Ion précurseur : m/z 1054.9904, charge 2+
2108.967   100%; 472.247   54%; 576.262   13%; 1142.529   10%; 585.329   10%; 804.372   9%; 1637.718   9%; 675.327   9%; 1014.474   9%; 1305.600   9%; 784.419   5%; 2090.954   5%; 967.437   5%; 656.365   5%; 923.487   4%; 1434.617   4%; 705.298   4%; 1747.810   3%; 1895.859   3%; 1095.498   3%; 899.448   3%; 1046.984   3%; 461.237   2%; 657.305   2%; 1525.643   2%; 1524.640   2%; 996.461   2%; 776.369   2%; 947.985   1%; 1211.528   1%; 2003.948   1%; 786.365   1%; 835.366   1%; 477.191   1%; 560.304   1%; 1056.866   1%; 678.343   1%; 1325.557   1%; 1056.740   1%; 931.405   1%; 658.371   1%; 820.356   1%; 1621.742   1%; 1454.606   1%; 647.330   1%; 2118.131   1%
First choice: VDFVDVEYQDDQALPAER (0.99)
Modified residues: none | Formula: C92H137N23O34 | Intensity explained: 87% | Bonds covered: 12 of 17 | Precursor neutral mass: 2107.966 Da | Order not fixed by the main ion series: V1-F3, P15-R18
Identified fragments:
2108.967,precursor
472.247,y4
576.262,b5
1142.529,y10
585.329,y5
804.372,b7
1637.718,b14
675.327,b6
1014.474,y9
1305.600,y11
784.419,y7
967.437,b8
656.365,y6
1434.617,y12
1747.810,y15
1095.498,b9
899.448,y8
461.237,b4
1525.643,b13 13C
1524.640,b13
996.461,y9-H2O
786.365,b7-H2O
477.191,internal-DFVD
1325.557,b11
647.330,a6

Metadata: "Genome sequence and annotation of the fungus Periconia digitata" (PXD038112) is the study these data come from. This sample is of Periconia digitata origin. Sample details: strain: Y3 (CNCM I-4278); material: mycelium. The peptides result from digestion with trypsin. Instrument | timsTOF Pro.